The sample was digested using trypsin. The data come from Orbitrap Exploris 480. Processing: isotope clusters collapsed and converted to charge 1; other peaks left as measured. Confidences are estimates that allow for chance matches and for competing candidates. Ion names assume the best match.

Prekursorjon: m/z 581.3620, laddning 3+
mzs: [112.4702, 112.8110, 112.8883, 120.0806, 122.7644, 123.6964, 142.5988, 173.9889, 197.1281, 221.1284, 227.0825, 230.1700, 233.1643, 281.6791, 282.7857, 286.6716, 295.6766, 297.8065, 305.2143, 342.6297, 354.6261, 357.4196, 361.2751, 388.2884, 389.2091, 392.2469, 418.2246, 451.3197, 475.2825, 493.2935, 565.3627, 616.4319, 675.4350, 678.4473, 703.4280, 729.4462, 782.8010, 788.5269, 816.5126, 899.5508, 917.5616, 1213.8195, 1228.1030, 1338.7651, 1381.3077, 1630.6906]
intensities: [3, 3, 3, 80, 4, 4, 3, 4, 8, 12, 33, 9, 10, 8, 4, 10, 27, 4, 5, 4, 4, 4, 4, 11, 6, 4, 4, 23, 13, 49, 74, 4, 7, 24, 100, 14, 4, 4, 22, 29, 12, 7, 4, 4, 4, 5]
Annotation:
451.3197 y1
565.3627 y2
678.4473 y3
392.2469 b1
493.2935 b2
703.4280 b4
816.5126 b5
917.5616 b6
475.2825 b2-H2O
899.5508 b6-H2O
675.4350 a4
120.0806 imm F
305.2143 cleaved tag
Likeliest peptide: [TMTpro]-STPILTFINK[TMTpro]
Est. probability: 99%
Mods: a TMTpro tag on the N-terminus and a TMTpro tag on K10
Molecular formula: C69[13C]14H138N14[15N]4O21
Matched intensity: 65%
Measured neutral mass: 1741.064 Da